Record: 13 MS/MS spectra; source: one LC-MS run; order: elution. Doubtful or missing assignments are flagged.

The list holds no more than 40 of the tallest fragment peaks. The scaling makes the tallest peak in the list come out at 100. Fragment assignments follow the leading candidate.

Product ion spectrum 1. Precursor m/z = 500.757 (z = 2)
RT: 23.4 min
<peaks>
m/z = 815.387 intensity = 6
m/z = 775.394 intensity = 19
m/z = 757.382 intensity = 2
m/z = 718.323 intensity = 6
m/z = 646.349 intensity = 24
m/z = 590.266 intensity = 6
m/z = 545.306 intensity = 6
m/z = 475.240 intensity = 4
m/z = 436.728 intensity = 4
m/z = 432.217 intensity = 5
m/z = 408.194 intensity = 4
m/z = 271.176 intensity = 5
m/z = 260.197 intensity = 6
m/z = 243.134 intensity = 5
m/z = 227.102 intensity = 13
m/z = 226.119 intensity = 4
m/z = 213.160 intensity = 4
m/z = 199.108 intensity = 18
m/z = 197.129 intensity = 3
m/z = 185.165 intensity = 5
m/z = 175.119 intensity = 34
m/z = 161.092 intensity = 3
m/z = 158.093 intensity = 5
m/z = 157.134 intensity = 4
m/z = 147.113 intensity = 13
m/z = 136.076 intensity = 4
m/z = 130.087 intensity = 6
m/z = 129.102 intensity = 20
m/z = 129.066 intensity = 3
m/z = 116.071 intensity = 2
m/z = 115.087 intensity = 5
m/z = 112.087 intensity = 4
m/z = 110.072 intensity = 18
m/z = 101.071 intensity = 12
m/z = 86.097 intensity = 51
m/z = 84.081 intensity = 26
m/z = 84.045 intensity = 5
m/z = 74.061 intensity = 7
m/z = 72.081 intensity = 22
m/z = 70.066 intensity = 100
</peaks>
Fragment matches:
y1 +R: 175.12
y3 +QE: 432.22
y4 +I: 545.31
y5 +T: 646.35
y6 +E: 775.39
y7^2+ +P: 436.73
b2 +GA: 129.07
b3 +P: 226.12
y1-17: 158.09
y6-18: 757.38
a2: 101.07
int(PE-28): 199.11
int(PE): 227.10
imm P: 70.07
imm T: 74.06
imm E-18: 84.05
imm L/I: 86.10
imm R-17: 112.09
Proposed peptides:
#1 GAPETIQER: almost certain
PTMs: none | Chemical formula: C41H69N13O16

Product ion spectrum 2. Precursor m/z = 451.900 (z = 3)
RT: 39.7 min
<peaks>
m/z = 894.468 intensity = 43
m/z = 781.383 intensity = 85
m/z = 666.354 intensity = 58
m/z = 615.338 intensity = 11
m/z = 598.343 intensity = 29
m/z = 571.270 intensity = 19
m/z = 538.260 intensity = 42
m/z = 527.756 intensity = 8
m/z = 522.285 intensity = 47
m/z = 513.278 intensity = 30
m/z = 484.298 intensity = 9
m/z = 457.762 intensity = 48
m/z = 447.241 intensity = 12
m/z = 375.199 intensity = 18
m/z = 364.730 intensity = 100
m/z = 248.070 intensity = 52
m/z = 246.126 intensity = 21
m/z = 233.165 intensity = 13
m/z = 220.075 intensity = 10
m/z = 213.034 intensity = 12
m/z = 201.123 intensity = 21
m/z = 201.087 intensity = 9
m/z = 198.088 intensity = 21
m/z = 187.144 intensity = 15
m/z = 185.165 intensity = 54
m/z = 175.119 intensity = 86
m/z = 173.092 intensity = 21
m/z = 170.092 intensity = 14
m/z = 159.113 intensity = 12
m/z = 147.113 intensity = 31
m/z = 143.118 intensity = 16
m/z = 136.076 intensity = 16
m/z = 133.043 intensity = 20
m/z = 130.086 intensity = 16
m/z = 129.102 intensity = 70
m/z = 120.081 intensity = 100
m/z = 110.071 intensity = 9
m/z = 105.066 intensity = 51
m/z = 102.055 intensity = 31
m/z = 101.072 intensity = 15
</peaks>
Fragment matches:
y1 +R: 175.12
y3 +AE: 375.20
y4 +Y: 538.26
y5 +K: 666.35
y6 +D: 781.38
y7 +I: 894.47
y8^2+ +C[Carbamidomethyl]: 527.76
y9^2+ +S: 571.27
a2: 185.17
imm E: 102.06
imm C(cam): 133.04
imm Y: 136.08
Proposed peptides:
#1 VLSC[Carbamidomethyl]IDKYAER: almost certain
PTMs: carbamidomethylation on C4 | Chemical formula: C58H96N16O19S

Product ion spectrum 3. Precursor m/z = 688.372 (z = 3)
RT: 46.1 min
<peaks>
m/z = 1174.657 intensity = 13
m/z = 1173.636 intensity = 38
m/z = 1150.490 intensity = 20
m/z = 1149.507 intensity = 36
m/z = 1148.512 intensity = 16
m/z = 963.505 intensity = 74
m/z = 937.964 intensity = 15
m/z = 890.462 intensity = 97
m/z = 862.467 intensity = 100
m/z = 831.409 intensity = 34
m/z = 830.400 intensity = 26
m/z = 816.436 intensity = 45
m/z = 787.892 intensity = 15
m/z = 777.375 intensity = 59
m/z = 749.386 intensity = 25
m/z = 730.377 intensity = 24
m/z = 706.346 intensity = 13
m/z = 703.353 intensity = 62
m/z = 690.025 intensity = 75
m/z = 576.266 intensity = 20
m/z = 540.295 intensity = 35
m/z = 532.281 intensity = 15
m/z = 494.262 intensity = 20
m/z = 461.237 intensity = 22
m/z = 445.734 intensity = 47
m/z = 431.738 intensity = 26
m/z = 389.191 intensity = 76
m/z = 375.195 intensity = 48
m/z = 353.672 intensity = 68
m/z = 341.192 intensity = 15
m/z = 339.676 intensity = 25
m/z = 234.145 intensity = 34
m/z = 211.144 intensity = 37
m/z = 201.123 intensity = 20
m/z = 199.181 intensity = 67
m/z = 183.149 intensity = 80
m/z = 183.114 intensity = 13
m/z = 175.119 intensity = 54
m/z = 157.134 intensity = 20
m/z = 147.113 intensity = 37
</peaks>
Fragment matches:
y1 +K: 147.11
y3 +GH: 341.19
y5 +AQ: 540.30
y6 +Y: 703.35
y7 +L: 816.44
y8 +F: 963.51
y10 +PI: 1173.64
b8: 706.35
b8^2+: 353.67
b9 +A: 777.38
b9^2+: 389.19
b10 +L: 890.46
b10^2+: 445.73
b11^2+ +P: 494.26
a10: 862.47
int(LP-28): 183.15
int(LP): 211.14
Proposed peptides:
#1 GSGGGRPHALPIFLYAQGHK: almost certain
PTMs: none | Chemical formula: C94H143N29O24

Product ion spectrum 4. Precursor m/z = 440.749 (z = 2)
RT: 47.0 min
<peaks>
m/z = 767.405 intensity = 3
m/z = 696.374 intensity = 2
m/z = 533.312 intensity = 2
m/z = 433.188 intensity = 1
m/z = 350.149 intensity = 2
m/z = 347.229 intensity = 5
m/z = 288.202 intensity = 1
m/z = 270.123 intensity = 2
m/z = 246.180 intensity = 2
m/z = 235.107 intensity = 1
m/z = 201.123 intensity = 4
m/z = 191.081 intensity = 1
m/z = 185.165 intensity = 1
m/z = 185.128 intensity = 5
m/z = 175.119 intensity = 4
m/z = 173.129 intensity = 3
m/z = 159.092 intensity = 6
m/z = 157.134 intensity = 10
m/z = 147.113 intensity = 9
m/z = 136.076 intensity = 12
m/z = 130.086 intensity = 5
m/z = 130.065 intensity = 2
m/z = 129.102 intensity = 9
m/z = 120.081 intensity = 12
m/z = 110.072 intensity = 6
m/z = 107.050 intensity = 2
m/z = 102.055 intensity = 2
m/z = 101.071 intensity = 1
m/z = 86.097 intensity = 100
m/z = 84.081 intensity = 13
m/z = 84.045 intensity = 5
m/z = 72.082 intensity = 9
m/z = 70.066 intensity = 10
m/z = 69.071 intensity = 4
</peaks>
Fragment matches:
y1 +K: 147.11
y2 +V: 246.18
y3 +T: 347.23
y4 +W: 533.31
y5 +Y: 696.37
y6 +A: 767.41
b2 +IA: 185.13
y1-18: 129.10
y1-17: 130.09
a2: 157.13
int(TV-28): 173.13
int(TV): 201.12
int(AY): 235.11
int(YW): 350.15
imm V: 72.08
imm K-17: 84.08
imm L/I: 86.10
imm Y: 136.08
imm W: 159.09
Proposed peptides:
#1 IAYWTVK: more likely than not
#2 LAYWTVK: less likely

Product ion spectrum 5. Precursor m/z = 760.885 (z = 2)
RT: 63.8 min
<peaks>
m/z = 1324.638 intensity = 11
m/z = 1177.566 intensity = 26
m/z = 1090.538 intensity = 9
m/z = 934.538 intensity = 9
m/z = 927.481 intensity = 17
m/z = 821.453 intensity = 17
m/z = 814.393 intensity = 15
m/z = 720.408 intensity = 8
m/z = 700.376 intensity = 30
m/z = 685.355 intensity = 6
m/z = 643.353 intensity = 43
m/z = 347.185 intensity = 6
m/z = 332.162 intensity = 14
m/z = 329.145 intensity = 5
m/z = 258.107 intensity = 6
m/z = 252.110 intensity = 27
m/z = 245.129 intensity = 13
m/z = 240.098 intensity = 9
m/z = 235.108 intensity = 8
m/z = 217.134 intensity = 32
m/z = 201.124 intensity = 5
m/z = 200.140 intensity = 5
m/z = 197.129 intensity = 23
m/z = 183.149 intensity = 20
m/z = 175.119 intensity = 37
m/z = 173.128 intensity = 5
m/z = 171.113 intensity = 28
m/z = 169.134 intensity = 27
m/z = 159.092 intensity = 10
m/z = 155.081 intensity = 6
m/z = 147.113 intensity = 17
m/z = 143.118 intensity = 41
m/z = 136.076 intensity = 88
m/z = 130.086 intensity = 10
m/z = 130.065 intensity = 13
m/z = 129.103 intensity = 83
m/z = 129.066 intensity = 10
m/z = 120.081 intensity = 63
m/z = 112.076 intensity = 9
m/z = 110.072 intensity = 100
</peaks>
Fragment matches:
y1 +R: 175.12
y5: 685.36
y6 +E: 814.39
y7 +L: 927.48
y8 +Y: 1090.54
y9 +S: 1177.57
y10 +F: 1324.64
b2 +VP: 197.13
a2: 169.13
int(PF-28): 217.13
int(FS): 235.11
int(PF): 245.13
int(PFS): 332.16
imm H: 110.07
imm F: 120.08
imm Y: 136.08
Proposed peptides:
#1 VPFSYLEEIHMR: almost certain
PTMs: none | Chemical formula: C70H105N17O19S

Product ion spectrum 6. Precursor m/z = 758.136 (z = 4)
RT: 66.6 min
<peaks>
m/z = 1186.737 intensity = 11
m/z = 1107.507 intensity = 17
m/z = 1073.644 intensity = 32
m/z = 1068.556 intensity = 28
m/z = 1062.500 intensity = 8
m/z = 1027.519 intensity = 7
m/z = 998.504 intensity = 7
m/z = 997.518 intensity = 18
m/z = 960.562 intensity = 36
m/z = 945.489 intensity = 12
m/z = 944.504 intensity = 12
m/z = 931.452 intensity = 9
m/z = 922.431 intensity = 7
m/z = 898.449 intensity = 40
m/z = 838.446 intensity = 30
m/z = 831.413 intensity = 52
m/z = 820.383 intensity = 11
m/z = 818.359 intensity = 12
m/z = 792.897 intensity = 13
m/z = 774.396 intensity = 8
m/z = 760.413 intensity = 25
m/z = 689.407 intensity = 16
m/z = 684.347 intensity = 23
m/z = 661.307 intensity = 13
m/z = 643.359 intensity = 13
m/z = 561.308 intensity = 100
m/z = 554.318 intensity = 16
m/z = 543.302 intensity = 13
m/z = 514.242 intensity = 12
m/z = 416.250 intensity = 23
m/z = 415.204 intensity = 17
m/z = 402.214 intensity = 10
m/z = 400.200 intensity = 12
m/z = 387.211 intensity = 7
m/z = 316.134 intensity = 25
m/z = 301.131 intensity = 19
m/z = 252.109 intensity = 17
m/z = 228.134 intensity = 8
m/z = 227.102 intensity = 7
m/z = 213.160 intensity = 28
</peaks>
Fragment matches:
y5: 561.31
y6 +K: 689.41
y9 +SLA: 960.56
y10 +I: 1073.64
y11 +L: 1186.74
b6: 684.35
b7 +F: 831.41
b8 +L: 944.50
y5-18: 543.30
int(PSM): 316.13
int(VYH): 400.20
int(PSMV): 415.20
int(VYHN): 514.24
Proposed peptides:
#1 AVVYHNFLTNEEC[Carbamidomethyl]EHLISLAKPSMVK: highly likely
PTMs: carbamidomethylation on C13 | Chemical formula: C135H213N35O40S2 | From protein: Prolyl 4-hydroxylase 5 (P4H5, Q24JN5) | Protein positions: 89-114 | Protein's organism: Arabidopsis thaliana

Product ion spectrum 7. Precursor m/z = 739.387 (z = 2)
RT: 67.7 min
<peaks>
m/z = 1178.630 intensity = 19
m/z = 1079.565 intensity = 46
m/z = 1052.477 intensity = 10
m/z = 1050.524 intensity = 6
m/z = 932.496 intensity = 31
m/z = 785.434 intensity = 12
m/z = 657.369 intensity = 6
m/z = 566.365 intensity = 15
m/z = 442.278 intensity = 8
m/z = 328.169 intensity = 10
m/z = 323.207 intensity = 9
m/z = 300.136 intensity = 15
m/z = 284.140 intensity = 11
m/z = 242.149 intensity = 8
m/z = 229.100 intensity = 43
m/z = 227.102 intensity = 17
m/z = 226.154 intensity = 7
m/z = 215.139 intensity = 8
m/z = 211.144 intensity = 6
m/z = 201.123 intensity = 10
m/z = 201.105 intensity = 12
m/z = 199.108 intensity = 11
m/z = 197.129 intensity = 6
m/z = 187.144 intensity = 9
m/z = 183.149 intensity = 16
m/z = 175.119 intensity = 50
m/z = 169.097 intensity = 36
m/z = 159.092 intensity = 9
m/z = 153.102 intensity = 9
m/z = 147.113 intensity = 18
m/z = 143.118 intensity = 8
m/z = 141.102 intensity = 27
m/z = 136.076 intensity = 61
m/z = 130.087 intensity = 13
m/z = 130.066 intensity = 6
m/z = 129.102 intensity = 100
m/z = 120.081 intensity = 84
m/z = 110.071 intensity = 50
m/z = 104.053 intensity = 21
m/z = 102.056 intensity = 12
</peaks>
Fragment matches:
y1 +R: 175.12
y4 +PLG: 442.28
y6 +TN: 657.37
y7 +Q: 785.43
y8 +F: 932.50
y9 +F: 1079.57
y10 +V: 1178.63
b2 +AP: 169.10
b3 +M: 300.14
a2: 141.10
int(PL-28): 183.15
int(PM-28): 201.11
int(PL): 211.14
int(PM): 229.10
int(PMV): 328.17
imm M: 104.05
imm F: 120.08
Proposed peptides:
#1 APMVFFQTNPLGR: almost certain
PTMs: none | Chemical formula: C68H104N18O17S

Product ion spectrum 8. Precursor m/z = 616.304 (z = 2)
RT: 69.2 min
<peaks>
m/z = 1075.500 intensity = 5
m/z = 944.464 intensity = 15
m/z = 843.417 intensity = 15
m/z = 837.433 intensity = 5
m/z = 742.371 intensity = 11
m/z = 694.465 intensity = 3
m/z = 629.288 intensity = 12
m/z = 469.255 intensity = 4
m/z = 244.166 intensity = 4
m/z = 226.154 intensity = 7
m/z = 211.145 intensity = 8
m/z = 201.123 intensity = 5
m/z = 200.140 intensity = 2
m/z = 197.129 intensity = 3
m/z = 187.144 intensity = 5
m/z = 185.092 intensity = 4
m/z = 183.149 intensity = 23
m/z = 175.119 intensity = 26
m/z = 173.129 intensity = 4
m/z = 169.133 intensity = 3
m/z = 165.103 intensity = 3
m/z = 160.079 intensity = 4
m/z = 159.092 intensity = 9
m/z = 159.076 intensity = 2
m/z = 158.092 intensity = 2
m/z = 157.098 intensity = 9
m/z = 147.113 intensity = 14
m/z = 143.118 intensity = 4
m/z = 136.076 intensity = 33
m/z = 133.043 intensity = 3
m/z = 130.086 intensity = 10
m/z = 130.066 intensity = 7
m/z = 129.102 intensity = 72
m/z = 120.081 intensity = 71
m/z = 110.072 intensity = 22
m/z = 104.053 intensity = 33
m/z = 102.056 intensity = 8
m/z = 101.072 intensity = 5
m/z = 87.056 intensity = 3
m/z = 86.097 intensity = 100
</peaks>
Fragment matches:
y1 +R: 175.12
y3 +FF: 469.26
y4 +C[Carbamidomethyl]: 629.29
y5 +L: 742.37
y6 +T: 843.42
y7 +T: 944.46
y8 +M: 1075.50
b2 +GV: 157.10
y1-17: 158.09
a2: 129.10
imm L/I: 86.10
imm M: 104.05
imm F: 120.08
imm C(cam): 133.04
Proposed peptides:
#1 GVMTTLC[Carbamidomethyl]FFR: almost certain
PTMs: carbamidomethylation on C7 | Chemical formula: C55H86N14O14S2

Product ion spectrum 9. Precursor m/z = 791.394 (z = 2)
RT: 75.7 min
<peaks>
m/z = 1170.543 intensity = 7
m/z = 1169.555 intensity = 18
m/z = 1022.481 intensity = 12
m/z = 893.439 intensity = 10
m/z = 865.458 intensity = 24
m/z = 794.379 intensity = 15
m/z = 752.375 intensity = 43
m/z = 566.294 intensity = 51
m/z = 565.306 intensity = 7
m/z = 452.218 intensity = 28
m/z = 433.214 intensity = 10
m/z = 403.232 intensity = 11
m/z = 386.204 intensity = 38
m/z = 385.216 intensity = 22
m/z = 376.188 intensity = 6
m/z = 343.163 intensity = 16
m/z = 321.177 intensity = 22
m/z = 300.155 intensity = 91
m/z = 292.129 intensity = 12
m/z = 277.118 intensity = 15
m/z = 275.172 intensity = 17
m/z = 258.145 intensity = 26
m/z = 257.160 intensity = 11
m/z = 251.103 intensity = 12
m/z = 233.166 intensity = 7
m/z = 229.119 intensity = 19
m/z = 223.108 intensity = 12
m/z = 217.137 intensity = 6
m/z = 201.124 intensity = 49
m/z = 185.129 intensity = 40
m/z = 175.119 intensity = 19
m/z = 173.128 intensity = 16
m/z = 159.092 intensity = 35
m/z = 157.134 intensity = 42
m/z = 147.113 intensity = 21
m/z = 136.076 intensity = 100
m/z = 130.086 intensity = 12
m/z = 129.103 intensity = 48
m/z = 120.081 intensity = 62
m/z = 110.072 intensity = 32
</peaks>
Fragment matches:
y1 +K: 147.11
y3 +SS: 321.18
y4 +M: 452.22
y5 +I: 565.31
y7 +ND: 794.38
y8 +V: 893.44
y9 +E: 1022.48
y10 +F: 1169.56
b2 +AL: 185.13
b3 +D: 300.16
y1-18: 129.10
y1-17: 130.09
a2: 157.13
int(EVN): 343.16
int(DIF): 376.19
imm F: 120.08
Proposed peptides:
#1 ALDIFEVNDIMSSK: almost certain
PTMs: none | Chemical formula: C69H112N16O24S

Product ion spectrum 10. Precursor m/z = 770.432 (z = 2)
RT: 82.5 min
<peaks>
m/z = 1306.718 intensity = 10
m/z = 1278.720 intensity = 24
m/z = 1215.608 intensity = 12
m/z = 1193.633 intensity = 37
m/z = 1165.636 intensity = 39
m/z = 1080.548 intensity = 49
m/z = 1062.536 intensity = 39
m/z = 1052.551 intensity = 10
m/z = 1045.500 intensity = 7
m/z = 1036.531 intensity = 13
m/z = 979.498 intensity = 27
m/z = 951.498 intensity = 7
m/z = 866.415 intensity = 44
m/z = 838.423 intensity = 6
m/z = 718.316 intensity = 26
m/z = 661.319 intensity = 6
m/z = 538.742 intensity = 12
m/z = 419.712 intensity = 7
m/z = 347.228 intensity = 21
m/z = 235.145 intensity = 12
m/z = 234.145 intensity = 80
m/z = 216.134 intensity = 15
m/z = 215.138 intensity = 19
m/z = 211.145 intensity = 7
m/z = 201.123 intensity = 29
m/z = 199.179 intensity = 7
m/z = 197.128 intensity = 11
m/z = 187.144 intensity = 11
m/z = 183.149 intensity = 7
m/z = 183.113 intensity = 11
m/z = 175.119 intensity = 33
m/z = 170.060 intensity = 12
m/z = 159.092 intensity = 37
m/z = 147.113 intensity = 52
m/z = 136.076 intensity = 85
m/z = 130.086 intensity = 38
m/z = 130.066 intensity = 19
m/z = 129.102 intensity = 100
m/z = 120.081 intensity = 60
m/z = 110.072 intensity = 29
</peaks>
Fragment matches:
y1 +K: 147.11
y2 +S: 234.15
y3 +L: 347.23
b7: 866.42
b8 +L: 979.50
b9 +T: 1080.55
b10 +L: 1193.63
b11 +L: 1306.72
y1-18: 129.10
y1-17: 130.09
y2-18: 216.13
b9-18: 1062.54
a7: 838.42
a9: 1052.55
a10: 1165.64
a11: 1278.72
int(LS-18): 183.11
int(LT-28): 187.14
int(LT-18): 197.13
int(LS): 201.12
int(LT): 215.14
imm F: 120.08
imm Y: 136.08
Proposed peptides:
#1 GNYRDFLLTLLSK: almost certain
PTMs: none | Chemical formula: C71H114N18O20

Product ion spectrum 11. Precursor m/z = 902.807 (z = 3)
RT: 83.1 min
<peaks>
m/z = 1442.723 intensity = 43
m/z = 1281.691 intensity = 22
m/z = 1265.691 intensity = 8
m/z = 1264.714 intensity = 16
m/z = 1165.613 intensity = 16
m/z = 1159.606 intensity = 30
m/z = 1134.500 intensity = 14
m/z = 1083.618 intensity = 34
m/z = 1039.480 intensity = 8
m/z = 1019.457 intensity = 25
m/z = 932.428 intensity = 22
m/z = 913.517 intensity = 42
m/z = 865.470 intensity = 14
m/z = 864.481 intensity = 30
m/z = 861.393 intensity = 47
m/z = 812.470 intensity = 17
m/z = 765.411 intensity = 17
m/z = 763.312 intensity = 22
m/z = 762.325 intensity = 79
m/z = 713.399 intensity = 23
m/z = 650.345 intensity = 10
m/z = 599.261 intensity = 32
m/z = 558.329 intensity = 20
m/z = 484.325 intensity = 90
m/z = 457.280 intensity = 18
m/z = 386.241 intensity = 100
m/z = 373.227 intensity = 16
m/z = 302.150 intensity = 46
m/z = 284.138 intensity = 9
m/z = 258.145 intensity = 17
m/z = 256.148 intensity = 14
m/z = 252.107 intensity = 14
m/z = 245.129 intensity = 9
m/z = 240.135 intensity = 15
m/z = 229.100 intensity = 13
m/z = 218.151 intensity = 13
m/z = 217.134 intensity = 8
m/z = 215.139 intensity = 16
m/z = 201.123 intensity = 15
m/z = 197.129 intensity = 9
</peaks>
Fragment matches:
y2 +AK: 218.15
y4 +PA: 386.24
y5 +A: 457.28
y6 +T: 558.33
y12: 1159.61
y14 +PW: 1442.72
b3 +GPF: 302.15
b10: 1165.61
b11 +V: 1264.71
y2-17: 201.12
b3-18: 284.14
b13-18^2+: 765.41
int(APA): 240.14
Proposed peptides:
#1 GPFVTIWLHNVPWGSENTLTAPAAK: highly likely
PTMs: none | Chemical formula: C127H188N32O34 | From protein: Sphingosine kinase 2 (SPHK2, F2Y4A3) | Protein positions: 352-376 | Protein's organism: Arabidopsis thaliana

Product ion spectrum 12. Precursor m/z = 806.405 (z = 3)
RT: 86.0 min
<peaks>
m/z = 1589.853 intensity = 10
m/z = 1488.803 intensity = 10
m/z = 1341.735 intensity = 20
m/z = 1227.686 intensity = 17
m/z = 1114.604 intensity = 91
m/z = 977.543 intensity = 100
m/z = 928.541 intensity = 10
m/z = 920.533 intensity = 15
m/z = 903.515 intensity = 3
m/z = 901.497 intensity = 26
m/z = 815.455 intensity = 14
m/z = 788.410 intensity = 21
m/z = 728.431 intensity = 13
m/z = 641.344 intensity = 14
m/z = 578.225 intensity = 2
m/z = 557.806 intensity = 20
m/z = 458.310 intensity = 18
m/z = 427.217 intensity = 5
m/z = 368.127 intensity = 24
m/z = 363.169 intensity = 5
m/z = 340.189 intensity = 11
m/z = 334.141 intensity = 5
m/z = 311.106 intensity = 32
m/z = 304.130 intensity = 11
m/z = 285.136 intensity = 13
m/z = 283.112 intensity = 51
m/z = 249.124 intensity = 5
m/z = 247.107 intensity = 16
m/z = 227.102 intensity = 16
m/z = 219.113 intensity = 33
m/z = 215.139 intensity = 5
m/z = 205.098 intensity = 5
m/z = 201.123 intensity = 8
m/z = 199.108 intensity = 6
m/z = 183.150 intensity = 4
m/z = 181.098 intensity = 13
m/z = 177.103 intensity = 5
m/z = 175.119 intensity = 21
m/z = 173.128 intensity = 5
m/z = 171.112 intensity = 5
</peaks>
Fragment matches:
y1 +R: 175.12
y4 +AIV: 458.31
y8: 920.53
y9 +G: 977.54
y10 +H: 1114.60
y10^2+: 557.81
y11 +I: 1227.69
y12 +N: 1341.74
y13 +F: 1488.80
y14 +T: 1589.85
b2 +M[Oxidation]Y: 311.11
b3 +G: 368.13
b2-64: 247.11
b3-64: 304.13
a2: 283.11
int(GF-28): 177.10
int(GF): 205.10
int(LT): 215.14
int(TF): 249.12
int(GFE): 334.14
int(TFN): 363.17
Proposed peptides:
#1 M[Oxidation]YGFEALTFNIHGGYLEAIVR: almost certain
PTMs: oxidation on M1 | Chemical formula: C112H165N27O31S
Further peaks fit a co-eluting peptide: FHSVVAFLPTVSTVLSPEIIEK (3+, m/z 805.12): b2 285.14, b6 641.34, b7 788.41, y7 815.46, b8 901.50, y8 928.54

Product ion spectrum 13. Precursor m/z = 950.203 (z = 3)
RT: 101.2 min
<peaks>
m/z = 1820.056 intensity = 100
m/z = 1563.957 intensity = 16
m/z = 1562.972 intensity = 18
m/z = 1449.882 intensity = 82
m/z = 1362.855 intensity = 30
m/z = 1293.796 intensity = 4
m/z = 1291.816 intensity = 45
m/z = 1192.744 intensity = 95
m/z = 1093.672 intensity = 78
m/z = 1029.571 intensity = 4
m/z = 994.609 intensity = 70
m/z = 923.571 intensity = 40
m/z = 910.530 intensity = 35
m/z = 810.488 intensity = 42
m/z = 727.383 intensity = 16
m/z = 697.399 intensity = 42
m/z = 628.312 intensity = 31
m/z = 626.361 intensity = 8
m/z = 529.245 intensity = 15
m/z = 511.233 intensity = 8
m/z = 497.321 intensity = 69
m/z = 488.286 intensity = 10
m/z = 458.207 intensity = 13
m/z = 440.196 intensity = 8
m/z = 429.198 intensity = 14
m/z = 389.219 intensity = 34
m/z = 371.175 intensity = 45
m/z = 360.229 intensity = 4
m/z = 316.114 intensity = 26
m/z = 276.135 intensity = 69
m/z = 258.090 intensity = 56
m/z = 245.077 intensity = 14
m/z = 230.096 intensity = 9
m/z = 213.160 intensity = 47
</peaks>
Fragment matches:
y4: 497.32
y5 +E: 626.36
y6 +A: 697.40
y7 +L: 810.49
y8 +L: 923.57
y9 +A: 994.61
y10 +V: 1093.67
y11 +V: 1192.74
y12 +V: 1291.82
y13 +A: 1362.86
y14 +S: 1449.88
y15 +I: 1562.97
y17 +PC[Carbamidomethyl]: 1820.06
y17^2+: 910.53
b2 +VI: 213.16
b3 +F: 360.23
b4 +Q: 488.29
b9: 1029.57
int(PC[Carbamidomethyl]-28): 230.10
int(DE): 245.08
int(PC[Carbamidomethyl]): 258.09
int(FQ): 276.14
int(ADE): 316.11
int(IPC[Carbamidomethyl]): 371.18
int(IFQ): 389.22
int(LADE): 429.20
int(PC[Carbamidomethyl]IS): 458.21
int(PC[Carbamidomethyl]ISA): 529.25
int(PC[Carbamidomethyl]ISAV): 628.31
Proposed peptides:
#1 VIFQLADEIPC[Carbamidomethyl]ISAVVVALLAEPKPR: almost certain
PTMs: carbamidomethylation on C11 | Chemical formula: C131H218N32O36S

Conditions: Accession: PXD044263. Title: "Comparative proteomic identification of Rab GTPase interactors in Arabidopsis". organism=Arabidopsis thaliana. Sample details: strain: Col-0; material: roots; treatment: naphthyl acetic acid; dose: 5 µM; time: 3 days after treatment (17 days growth); medium: 0.3x Murashige and Skoog, 1% sucrose, liquid; extract: anti-GFP co-immunoprecipitation of crosslinked microsomes. Protein digestion was performed with trypsin. MS/MS acquired on Q Exactive.